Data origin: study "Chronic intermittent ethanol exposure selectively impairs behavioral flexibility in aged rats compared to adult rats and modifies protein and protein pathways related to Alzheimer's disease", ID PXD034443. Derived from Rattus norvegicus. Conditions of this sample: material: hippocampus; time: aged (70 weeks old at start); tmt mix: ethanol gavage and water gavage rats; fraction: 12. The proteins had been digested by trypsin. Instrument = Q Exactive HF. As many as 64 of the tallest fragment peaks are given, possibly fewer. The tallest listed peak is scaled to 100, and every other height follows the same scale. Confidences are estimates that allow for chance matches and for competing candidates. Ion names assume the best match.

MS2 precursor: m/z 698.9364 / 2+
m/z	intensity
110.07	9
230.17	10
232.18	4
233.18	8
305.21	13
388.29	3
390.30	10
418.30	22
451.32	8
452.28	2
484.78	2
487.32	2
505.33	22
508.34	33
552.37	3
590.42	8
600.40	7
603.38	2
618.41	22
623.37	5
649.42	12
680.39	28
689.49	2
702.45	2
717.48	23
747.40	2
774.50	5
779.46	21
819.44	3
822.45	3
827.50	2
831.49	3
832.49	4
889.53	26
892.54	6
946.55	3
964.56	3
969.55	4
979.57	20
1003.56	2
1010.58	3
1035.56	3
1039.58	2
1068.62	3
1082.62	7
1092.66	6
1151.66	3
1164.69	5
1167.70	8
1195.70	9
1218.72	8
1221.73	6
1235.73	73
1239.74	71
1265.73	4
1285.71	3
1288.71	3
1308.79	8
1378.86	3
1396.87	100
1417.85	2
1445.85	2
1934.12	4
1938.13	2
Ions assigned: {"tag ion": 305.21, "a1": 390.30, "b1": 418.30, "y1": 451.32, "b2-H2O": 487.32, "b2": 505.33, "y2": 508.34, "a3": 590.42, "b3-H2O": 600.40, "b3": 618.41, "y3": 623.37, "y4": 680.39, "a4": 689.49, "b4": 717.48, "b5": 774.50, "y5": 779.46, "b6": 889.53, "y6": 892.54, "b7": 946.55, "y7": 979.57, "prec": 1396.87}
Possible sequences:
1) [+304.2071]-LSIVGDGK[+304.2071] [99%]
Mods: a TMTpro tag on the N-terminus and a TMTpro tag on K8 | Formula: C50[13C]14H111N11[15N]4O18 | Error: -0.0 ppm | Matched intensity: 55% | Backbone bonds with an ion: 7 of 7 | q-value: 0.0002 | Source protein: Glutamate receptor 3 (Gria3, P19492) | Position in protein: 466-473 | Precursor neutral mass: 1395.858 Da | Residues the ladder does not order: none